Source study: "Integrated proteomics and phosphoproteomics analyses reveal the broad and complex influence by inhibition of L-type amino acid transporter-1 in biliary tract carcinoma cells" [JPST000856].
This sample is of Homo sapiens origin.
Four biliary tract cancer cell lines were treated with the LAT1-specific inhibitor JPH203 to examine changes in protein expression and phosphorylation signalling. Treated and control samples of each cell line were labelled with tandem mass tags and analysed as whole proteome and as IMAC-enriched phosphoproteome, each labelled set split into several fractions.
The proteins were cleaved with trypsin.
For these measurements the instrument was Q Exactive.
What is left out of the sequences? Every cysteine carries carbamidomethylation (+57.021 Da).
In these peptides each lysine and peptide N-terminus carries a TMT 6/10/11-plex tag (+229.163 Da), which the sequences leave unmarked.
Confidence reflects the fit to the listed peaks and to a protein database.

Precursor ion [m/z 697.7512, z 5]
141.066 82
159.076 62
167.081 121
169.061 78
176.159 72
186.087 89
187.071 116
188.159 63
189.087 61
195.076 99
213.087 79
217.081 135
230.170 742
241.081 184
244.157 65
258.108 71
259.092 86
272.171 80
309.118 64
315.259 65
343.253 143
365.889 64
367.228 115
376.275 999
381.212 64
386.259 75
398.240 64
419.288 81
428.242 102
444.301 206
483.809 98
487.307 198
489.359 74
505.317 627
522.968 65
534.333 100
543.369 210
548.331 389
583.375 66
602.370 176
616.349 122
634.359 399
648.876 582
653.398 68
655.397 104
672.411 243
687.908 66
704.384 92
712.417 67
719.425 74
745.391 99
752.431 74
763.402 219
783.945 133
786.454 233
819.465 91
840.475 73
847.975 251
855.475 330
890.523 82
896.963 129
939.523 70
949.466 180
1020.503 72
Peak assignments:
ion	m/z
y1 +K	376.275
y2 +E	505.317
y3 +E	634.359
y4 +E	763.402
y6 +GE	949.466
y7 +A	1020.503
b1 +L	343.253
b2 +T	444.301
b3 +V	543.369
b4 +E	672.411
b5 +N	786.454
b8(2+) +S[+79.9663]PK	704.384
b12(2+)	896.963
y2-H2O	487.307
y2-H2O(2+)	244.157
y3-H2O	616.349
y4-H2O	745.391
b6-H3PO4	855.475
b8-H3PO4(2+)	655.397
b9-H3PO4(2+)	719.425
b10-H3PO4(2+)	783.945
b11-H3PO4(2+)	819.465
b12-H3PO4(2+)	847.975
a1	315.259
int. GT-H2O	141.066
int. GT	159.076
int. EG-H2O	169.061
int. GQ	186.087
int. EG	187.071
int. SE-CO	189.087
int. SE	217.081
int. EE-H2O	241.081
int. QE	258.108
int. EE	259.092
int. PKQ	583.375
int. PKQE	712.417
int. PKQEAG	840.475
whole tag	230.170
Top candidate: LTVENS[+79.9663]PKQEAGISEGQGTAGEEEEK
Confidence: near certain, 99%
Runners-up: n/a
Modified residues: phosphorylation on S6
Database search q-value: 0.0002
From protein: Density-regulated protein (DENR, O43583)
Neutral mass: 3483.720 Da